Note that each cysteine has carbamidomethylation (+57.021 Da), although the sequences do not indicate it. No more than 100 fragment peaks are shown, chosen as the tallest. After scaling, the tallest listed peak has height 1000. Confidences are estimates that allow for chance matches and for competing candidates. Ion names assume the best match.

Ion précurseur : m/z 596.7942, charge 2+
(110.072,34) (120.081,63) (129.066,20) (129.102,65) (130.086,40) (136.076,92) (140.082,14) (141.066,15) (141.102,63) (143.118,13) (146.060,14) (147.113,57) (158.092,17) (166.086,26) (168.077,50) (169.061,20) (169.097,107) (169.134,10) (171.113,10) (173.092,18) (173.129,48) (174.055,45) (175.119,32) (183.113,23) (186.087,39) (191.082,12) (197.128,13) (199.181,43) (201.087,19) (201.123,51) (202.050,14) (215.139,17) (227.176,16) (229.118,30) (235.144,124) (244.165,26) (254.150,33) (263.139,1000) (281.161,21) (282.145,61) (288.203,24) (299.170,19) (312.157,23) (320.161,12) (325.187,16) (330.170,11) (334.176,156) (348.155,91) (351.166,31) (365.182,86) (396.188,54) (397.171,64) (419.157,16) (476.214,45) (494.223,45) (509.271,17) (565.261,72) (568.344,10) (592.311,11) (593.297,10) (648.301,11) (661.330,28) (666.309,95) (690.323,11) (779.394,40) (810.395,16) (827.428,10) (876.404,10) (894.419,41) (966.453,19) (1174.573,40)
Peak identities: y1 at 147.113 | y2 at 365.182 | y3 at 494.223 | y4 at 565.261 | y5 at 666.309 | y6 at 779.394 | y7 at 894.419 | b2 at 186.087 | b3 at 299.170 | y1-H2O at 129.102 | y1-NH3 at 130.086 | y2-NH3 at 348.155 | y3-H2O at 476.214 | y5-H2O at 648.301 | y7-H2O at 876.404 | b2-H2O at 168.077 | b2-NH3 at 169.061 | b3-H2O at 281.161 | b3-NH3 at 282.145 | b4-H2O at 396.188 | b4-NH3 at 397.171 | b5-H2O at 509.271 | b8-H2O at 810.395 | a2 at 158.092 | internal AEW[Dioxidation] at 419.157
Top hit: QGLDLTAEW[Dioxidation]K
Reliability: high, 90%
Lower-ranked matches: -
Modified residues: dioxidation on W9; Elemental formula: C52H81N13O19; Precursor error: -2.8 ppm; Matched intensity: 31%; Backbone bonds with an ion: 8 of 9; Residues the ladder does not order: Q1-G2

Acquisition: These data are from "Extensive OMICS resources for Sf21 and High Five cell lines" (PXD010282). Species listed for the study: Spodoptera frugiperda and Trichoplusia ni. Experimental condition: strain: Sf21; material: cells; extract: tryptic peptides, high pH reversed-phase prefractionated; method: MaxQuant Andromeda peak list, HCD FTMS. Digestion protease: trypsin. Charge deconvolution was applied to those fragments whose charge was readable.